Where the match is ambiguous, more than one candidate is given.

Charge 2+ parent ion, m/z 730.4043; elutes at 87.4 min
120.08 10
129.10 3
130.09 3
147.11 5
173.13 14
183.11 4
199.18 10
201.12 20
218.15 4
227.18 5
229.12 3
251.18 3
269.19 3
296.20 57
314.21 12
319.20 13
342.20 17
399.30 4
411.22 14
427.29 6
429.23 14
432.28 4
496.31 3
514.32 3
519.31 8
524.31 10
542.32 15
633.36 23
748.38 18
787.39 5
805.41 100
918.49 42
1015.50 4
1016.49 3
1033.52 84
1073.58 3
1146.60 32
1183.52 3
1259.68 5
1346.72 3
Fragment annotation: y1 +K = 147.11, y2 +A = 218.15, y3 +T = 319.20, y4 +L = 432.28, y5 +S = 519.31, y6 +N = 633.36, y7 +N(+0.98) = 748.38, y8 +G = 805.41, y9 +I = 918.49, y10 +D = 1033.52, y11 +L = 1146.60, y12 +L = 1259.68, y13 +S = 1346.72, b2 +LS = 201.12, b3 +L = 314.21, b4 +L = 427.29, b5 +D = 542.32, y1-18 = 129.10, y1-17 = 130.09, y8-18 = 787.39, y10-18 = 1015.50, y10-17 = 1016.49, b2-18 = 183.11, b3-18 = 296.20, b5-18 = 524.31, a2 = 173.13, a4 = 399.30, a5 = 514.32, int LL-28 = 199.18, int LL = 227.18, int LD = 229.12, int LLD = 342.20, int SLLD = 429.23
Candidate: LSLLDIGN(+0.98)NSLTAK (probable, 95%)
Modified residues: deamidation on N8
Elemental formula: C63H110N16O23
Calculated monoisotopic mass: 1458.7930 Da
Error: +0.7 ppm
Share of listed intensity explained: 93%
Bonds covered: 13 of 13
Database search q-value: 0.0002
Source protein: Protein NLRC3 (KIW84_023345, A0A9D4YDX6)
Species: Pisum sativum
Residues the ladder does not order: none

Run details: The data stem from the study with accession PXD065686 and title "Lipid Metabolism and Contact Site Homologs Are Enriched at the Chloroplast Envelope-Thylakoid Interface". The sample is from Lathyrus oleraceus. Conditions of this sample: material: chloroplast membrane fraction; extract: sucrose gradient membrane fraction, in-gel tryptic digest. The digesting enzyme was trypsin. Mass spectrometer used: Orbitrap Eclipse.